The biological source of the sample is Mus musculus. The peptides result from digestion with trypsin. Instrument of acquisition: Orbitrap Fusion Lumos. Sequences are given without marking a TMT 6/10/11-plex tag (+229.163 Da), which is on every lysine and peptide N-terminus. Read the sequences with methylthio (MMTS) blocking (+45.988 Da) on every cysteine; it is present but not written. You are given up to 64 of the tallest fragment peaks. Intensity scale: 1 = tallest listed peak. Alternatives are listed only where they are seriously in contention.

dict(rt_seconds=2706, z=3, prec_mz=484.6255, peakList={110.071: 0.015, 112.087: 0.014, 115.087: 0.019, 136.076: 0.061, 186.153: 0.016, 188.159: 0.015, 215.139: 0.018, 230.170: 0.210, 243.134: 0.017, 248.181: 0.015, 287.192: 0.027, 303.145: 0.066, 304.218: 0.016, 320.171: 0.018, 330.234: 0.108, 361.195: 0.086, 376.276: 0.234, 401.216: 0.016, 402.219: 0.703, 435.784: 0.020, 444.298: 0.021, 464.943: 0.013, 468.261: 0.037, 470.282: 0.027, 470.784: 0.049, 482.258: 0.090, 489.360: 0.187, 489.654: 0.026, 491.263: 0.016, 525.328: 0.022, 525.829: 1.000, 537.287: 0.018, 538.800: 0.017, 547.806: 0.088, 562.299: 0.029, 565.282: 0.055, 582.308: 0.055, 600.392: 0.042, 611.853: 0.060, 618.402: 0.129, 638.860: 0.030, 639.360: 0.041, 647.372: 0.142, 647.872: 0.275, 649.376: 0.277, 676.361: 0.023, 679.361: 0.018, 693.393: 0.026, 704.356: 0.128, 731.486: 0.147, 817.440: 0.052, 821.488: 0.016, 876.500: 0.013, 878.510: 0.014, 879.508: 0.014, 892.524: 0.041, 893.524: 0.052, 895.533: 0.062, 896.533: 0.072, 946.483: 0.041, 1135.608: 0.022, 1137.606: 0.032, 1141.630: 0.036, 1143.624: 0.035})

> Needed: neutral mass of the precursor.
In daltons, 1450.855, from (m/z − 1.00728) × 3.

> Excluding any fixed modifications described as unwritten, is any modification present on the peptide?
No, none.

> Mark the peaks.
112.087,imm(R-NH3)
136.076,imm(Y)
215.139,int LE-CO
230.170,tag ion
243.134,int LE
287.192,b1
320.171,int YR
361.195,b4++
376.276,y1
402.219,b2
435.784,y5-NH3++
444.298,y5++
482.258,b6++
489.360,y2
525.829,y6++
537.287,a3
538.800,b7++
562.299,int YRLE
565.282,b3
600.392,y3-H2O
618.402,y3
704.356,b4-NH3
731.486,y4
817.440,b5-NH3
946.483,b6-NH3

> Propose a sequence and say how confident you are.
GDYRLEIK (confidence 0.99)